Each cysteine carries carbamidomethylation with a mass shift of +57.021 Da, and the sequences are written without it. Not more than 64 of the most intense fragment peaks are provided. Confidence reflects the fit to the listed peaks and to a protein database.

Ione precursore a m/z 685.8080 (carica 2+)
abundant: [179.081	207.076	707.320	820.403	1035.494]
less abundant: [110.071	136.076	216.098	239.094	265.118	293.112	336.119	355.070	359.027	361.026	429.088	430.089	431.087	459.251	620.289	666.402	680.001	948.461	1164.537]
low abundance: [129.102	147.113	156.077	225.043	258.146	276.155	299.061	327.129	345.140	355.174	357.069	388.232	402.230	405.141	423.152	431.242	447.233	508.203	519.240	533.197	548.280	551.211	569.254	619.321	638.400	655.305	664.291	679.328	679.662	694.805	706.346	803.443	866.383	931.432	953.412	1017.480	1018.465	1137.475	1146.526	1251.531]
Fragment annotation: 147.113 y(1) +K, 276.155 y(2) +E, 519.240 y(4) +NE, 620.289 y(5) +T, 707.320 y(6) +S, 820.403 y(7) +L, 948.461 y(8) +Q, 1035.494 y(9) +S, 1164.537 y(10) +E, 207.076 b(1) +[+43.0058]-Y, 336.119 b(2) +E, 423.152 b(3) +S, 551.211 b(4) +Q, 664.291 b(5) +L, 129.102 y(1)-H2O, 258.146 y(2)-H2O, 931.432 y(8)-NH3, 1017.480 y(9)-H2O, 1018.465 y(9)-NH3, 1146.526 y(10)-H2O, 405.141 b(3)-H2O, 533.197 b(4)-H2O, 179.081 a(1), 216.098 int(SQ), 327.129 int(ESQ-H2O), 345.140 int(ESQ), 136.076 immonium Y
Ranked matches: {"[+43.0058]-YESQLSTNEEK": 0.99}
Formula: C56H87N15O25
Monoisotopic mass: 1369.5998 Da
Precursor error: +1.2 ppm
Bonds covered: 9 of 10
Protein: Zinc transporter ZIP6 (SLC39A6, Q13433)
Protein's organism: Homo sapiens
Order not shown by the fragments: N8-E9

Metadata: Sample species: Homo sapiens. The sample: strain: U2OS; extract: His10-SUMO-2 conjugate purification (denaturing). Peptides were produced with trypsin as the protease. How were the ions fragmented? By HCD.